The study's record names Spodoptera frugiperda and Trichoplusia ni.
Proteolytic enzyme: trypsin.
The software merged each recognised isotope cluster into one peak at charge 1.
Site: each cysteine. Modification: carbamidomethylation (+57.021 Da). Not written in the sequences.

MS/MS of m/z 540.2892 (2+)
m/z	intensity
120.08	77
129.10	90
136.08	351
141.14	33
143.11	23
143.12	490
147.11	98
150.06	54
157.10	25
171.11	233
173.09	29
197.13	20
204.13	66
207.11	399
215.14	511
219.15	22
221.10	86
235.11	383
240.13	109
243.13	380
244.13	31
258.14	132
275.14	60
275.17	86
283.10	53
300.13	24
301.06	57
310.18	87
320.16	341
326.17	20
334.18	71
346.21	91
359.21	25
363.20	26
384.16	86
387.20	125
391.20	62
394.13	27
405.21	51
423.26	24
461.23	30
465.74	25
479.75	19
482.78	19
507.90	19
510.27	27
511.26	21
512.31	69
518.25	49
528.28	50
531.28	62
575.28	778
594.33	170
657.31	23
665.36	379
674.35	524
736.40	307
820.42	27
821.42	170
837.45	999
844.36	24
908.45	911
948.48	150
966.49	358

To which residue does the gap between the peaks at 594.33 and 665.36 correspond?
Delta = 71.03; match: alanine (A) (residue mass 71.04).

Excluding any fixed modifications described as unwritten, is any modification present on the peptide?
No, none to report.

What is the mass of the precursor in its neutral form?
By the relation M = (m/z − 1.00728) × 2, M is 1078.564 Da.

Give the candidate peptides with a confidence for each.
IETAAGNLYK
How sure: 99%

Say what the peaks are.
147.11 is y(1), 310.18 is y(2), 423.26 is y(3), 594.33 is y(5), 665.36 is y(6), 736.40 is y(7), 837.45 is y(8), 966.49 is y(9), 243.13 is b(2), 129.10 is y(1)-H2O, 820.42 is y(8)-NH3, 948.48 is y(9)-H2O, 326.17 is b(3)-H2O, 215.14 is a(2), 531.28 is p-H2O++, 391.20 is int. NLY, 136.08 is immonium Y

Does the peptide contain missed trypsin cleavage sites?
No.

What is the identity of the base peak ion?
The signal at m/z 837.45 is annotated y(8): the last 8 residues (TAAGNLYK), charge 1+.

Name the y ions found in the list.
y1, y2, y3, y5, y6, y7, y8 and y9.